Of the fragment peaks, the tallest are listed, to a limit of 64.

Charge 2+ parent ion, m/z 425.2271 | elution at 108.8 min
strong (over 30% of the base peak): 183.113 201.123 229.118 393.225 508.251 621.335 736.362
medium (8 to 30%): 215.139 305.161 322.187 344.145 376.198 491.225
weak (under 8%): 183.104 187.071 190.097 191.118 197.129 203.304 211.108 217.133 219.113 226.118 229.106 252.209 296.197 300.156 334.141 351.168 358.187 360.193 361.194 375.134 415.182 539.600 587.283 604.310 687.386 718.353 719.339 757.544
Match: LDLDAFR
Probability: 99%
Theoretical neutral mass: 848.4392 Da | Precursor mass error: +0.5 ppm | Matched intensity: 84% | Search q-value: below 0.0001 | Precursor neutral mass: 848.440 Da | Residues whose order the peaks leave open: F6-R7
Peak labels: 322.187 [y2], 393.225 [y3], 508.251 [y4], 621.335 [y5], 736.362 [y6], 229.118 [b2], 305.161 [y2-NH3], 376.198 [y3-NH3], 491.225 [y4-NH3], 604.310 [y5-NH3], 718.353 [y6-H2O], 719.339 [y6-NH3], 211.108 [b2-H2O], 201.123 [a2], 187.071 [int. DA], 191.118 [int. AF-CO], 219.113 [int. AF], 300.156 [int. LDA], 334.141 [int. DAF], 344.145 [int. DLD], 415.182 [int. DLDA]

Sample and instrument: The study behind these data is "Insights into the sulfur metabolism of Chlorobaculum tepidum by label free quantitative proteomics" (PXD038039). Organism(s): Chlorobaculum tepidum TLS. Proteins were proteolysed with trypsin. These are HCD spectra.